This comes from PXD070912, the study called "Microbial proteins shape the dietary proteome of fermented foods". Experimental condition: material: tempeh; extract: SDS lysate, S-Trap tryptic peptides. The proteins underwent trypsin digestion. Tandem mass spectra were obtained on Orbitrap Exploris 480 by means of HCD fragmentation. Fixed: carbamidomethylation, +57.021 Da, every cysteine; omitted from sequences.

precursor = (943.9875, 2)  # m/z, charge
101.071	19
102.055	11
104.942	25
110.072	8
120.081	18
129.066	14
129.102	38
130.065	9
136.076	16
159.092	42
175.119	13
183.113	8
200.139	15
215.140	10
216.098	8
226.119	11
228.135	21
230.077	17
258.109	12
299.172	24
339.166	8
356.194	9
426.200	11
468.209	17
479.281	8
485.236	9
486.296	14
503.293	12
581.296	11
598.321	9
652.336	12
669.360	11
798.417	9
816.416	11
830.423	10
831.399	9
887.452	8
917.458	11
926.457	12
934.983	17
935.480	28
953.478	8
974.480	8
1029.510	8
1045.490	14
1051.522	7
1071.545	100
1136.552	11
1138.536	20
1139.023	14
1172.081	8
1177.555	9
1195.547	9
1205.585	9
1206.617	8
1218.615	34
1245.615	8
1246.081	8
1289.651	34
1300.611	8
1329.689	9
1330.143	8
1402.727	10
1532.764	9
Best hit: QVQELAFPGSAQDVERL
How sure: 99%
Next best: none
Modifications: none | Bond coverage: 6 of 16 | Measured neutral mass: 1885.960 Da | Cleavage: one end was not made by the enzyme
Peak identities: 101.071 a1; 102.055 Imm-E; 120.081 Imm-F; 200.139 a2; 216.098 int(GSA); 228.135 b2; 258.109 int(QE); 339.166 b3-NH3; 356.194 b3; 468.209 b4-NH3; 485.236 b4; 581.296 b5-NH3; 598.321 b5; 652.336 b6-NH3; 669.360 b6; 798.417 b7-H2O; 934.983 precursor-H2O(2+); 935.480 precursor-NH3(2+); 953.478 b9-NH3; 1071.545 y10; 1218.615 y11; 1289.651 y12; 1402.727 y13